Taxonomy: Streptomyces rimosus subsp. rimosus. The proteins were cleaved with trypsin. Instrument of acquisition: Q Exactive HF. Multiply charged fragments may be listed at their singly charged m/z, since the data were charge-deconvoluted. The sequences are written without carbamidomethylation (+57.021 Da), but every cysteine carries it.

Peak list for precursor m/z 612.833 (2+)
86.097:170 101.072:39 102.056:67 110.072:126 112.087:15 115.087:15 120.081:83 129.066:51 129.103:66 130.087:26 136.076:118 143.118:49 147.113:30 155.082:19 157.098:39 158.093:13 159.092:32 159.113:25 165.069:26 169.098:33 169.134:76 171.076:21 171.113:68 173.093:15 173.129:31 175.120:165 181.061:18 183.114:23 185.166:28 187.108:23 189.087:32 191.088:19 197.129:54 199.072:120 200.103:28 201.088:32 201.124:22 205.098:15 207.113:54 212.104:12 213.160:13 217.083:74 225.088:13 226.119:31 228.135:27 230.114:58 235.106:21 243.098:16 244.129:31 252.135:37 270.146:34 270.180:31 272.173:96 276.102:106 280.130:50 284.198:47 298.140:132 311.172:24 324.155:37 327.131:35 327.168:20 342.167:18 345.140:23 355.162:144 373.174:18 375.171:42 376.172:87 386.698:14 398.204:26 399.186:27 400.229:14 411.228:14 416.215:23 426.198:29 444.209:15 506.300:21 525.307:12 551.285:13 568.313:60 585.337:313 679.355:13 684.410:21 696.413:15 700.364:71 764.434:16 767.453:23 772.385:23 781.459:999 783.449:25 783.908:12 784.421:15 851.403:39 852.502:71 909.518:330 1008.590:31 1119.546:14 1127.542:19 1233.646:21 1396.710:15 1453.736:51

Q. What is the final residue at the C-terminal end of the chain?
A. Arginine, symbol R.

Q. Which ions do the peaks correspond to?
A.
immonium L/I 86.097
int GA-CO 101.072
a1 102.056
immonium R-NH3 112.087
int GA 129.066
int VG-CO 129.103
int VG 157.098
y1-NH3 158.093
int SV-CO 159.113
int AP 169.098
int PV-CO 169.134
y1 175.120
int SV 187.108
a2 189.087
int PV 197.129
b2-H2O 199.072
b2 217.083
int GAP 226.119
int VGA 228.135
int SVG 244.129
b3-H2O 298.140
b4-H2O 355.162
b4 373.174
int PALE 411.228
a5 416.215
b5-H2O 426.198
b5 444.209
y5-NH3 568.313
y5 585.337
y6 684.410
y7-NH3 764.434
y7 781.459
y8 852.502
y9 909.518
y10 1008.590

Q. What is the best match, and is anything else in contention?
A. ESVGAPVPALER
How sure: almost certain, 99%

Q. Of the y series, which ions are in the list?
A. y1, y5, y6, y7, y8, y9 and y10.

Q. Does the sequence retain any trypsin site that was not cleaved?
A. Count: 0.

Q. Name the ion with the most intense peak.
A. The m/z 781.459 peak is y7, meaning the last 7 residues (PVPALER), charge 1+.